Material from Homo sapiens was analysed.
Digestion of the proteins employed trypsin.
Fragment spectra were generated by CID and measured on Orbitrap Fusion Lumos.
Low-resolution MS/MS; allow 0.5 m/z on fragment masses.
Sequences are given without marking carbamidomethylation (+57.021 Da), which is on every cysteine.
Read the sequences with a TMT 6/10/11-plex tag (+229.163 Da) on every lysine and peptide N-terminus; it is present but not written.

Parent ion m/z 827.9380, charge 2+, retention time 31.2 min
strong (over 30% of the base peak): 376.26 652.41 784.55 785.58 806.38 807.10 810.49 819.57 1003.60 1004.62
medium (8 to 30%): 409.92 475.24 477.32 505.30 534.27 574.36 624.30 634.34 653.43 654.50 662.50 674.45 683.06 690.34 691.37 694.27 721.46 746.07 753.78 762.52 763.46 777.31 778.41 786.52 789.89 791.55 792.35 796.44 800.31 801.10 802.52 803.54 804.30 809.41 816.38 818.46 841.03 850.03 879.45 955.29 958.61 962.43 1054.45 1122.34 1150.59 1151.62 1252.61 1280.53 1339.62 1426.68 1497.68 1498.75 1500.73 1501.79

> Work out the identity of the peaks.
690.34 = y4; 777.31 = y5; 1003.60 = y7; 652.41 = b4; 634.34 = b4-H2O; 477.32 = a3; 624.30 = a4; 721.46 = a5; 376.26 = y1 or a2; 505.30 = b3 or y2; 1150.59 = y8 or b9

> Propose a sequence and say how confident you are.
SSTFPESANEK
Posterior probability: 0.99
Runners-up: none

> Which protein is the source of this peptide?
Coiled-coil domain-containing protein 186 (CCDC186, Q7Z3E2), residues 124 to 134.